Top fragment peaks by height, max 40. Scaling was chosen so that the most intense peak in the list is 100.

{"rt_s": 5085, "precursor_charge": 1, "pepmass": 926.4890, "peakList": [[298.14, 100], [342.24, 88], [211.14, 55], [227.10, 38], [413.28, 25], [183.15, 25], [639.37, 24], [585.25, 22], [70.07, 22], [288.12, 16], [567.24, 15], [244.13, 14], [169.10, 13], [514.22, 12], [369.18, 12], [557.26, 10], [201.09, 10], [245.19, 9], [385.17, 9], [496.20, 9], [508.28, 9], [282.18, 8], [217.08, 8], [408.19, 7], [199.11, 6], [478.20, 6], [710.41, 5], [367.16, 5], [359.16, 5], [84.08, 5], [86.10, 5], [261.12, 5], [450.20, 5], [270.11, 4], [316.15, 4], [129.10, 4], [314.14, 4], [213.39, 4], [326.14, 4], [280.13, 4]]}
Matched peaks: 245.19 is y2 +LL, 342.24 is y3 +P, 413.28 is y4 +A, 639.37 is y6 +PE, 710.41 is y7 +A, 217.08 is b2 +SE, 288.12 is b3 +A, 385.17 is b4 +P, 514.22 is b5 +E, 585.25 is b6 +A, 367.16 is b4-H2O, 496.20 is b5-H2O, 567.24 is b6-H2O, 557.26 is a6, 169.10 is int. AP, 183.15 is int. PL-CO, 199.11 is int. PE-CO, 201.09 is int. EA, 211.14 is int. PL, 227.10 is int. PE, 280.13 is int. EAP-H2O, 282.18 is int. APL, 298.14 is int. EAP, 369.18 is int. APEA, 508.28 is int. PEAPL, 70.07 is immonium P, 86.10 is immonium L/I
Candidate peptides:
- SEAPEAPLL: almost certain, 99%
Modifications: none
Monoisotopic mass: 925.4757 Da
Bond coverage: 6 of 8
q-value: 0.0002
Protein match: Zinc finger protein 296 (ZNF296, Q8WUU4)
Precursor neutral mass: 925.482 Da

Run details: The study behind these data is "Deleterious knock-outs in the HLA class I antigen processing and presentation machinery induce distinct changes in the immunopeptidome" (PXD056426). Organism: Homo sapiens. Sample details: strain: HAP1; material: cultured cells; extract: HLA class I immunopeptides (W6/32 immunoprecipitation). Undigested sample; no protease applied. Fragmentation by HCD; spectra measured on Q Exactive HF.